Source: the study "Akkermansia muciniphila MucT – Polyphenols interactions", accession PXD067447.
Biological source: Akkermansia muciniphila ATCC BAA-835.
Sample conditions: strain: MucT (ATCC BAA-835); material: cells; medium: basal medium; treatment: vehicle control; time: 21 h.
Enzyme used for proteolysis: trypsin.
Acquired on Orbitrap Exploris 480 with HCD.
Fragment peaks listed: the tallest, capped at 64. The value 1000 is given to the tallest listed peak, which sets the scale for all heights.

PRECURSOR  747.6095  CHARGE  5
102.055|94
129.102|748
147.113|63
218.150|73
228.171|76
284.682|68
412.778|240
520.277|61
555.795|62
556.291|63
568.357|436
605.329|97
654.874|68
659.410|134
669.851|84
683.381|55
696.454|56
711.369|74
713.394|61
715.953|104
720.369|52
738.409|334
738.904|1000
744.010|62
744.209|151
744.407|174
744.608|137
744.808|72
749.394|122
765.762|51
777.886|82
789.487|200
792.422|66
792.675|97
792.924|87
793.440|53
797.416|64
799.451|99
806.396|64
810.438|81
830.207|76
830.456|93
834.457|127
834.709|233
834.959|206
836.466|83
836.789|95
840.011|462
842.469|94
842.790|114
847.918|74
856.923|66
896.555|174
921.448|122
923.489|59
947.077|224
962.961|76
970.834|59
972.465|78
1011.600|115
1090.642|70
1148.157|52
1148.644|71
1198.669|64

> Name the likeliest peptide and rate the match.
GDVKPGDKIEAVETDGTETLTFLHIKDKKPARPK
Probability correct: 99%

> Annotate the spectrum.
102.055 = imm E; 129.102 = y1-H2O; 147.113 = y1; 228.171 = VK internal; 284.682 = y5++; 412.778 = y7++; 520.277 = b10++; 555.795 = b11++; 568.357 = y5; 605.329 = b12++; 659.410 = y11++; 669.851 = b13++; 696.454 = y6; 711.369 = b14-H2O++; 715.953 = y12++; 720.369 = b14++; 744.010 = precursor-H2O^5; 744.209 = precursor-NH3^5; 744.407 = precursor-NH3^5 isotope; 744.608 = precursor-NH3^5 2nd isotope; 744.808 = precursor-NH3^5 3rd isotope; 765.762 = y20+++; 777.886 = b15++; 789.487 = y13++; 797.416 = b8; 799.451 = y21+++; 806.396 = b16++; 840.011 = y14++; 842.469 = y22+++; 847.918 = b17-H2O++; 856.923 = b17++; 896.555 = y15++; 921.448 = b18++; 947.077 = y16++; 962.961 = b19-H2O++; 970.834 = b27+++; 1011.600 = y17++; 1090.642 = y19++; 1148.157 = y20++; 1198.669 = y21++

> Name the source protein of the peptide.
ATPase AAA-2 domain protein (Amuc_0059, B2ULB6), residues 814 to 847.

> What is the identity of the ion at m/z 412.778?
At m/z 412.778: y7++, corresponding to the last 7 residues (KKPARPK), charge 2+.

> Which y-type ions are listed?
y1, y5, y6, y7, y11, y12, y13, y14, y15, y16, y17, y19, y20, y21 and y22.